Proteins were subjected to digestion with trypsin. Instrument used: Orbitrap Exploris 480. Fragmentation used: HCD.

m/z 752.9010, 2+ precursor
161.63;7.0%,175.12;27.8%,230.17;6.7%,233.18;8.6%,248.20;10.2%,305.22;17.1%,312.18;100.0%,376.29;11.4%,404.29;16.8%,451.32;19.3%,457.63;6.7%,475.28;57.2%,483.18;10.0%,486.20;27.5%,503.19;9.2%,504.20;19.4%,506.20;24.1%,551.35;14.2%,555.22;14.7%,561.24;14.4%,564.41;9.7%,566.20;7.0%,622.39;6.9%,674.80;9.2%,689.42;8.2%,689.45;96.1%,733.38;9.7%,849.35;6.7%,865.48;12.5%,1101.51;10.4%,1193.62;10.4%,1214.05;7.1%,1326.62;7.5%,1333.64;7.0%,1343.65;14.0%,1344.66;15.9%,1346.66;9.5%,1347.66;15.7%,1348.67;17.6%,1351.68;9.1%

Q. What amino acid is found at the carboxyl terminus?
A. Arginine, i.e. R.

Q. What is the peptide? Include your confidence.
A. (+304.21)-VFANEVNDHR - firm, 99%

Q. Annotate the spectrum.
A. y1 (175.12), cleaved tag (305.22), y2 (312.18), a1 (376.29), b1 (404.29), b2 (551.35), b3 (622.39), b5 (865.48), y9 (1101.51), b8 (1193.62)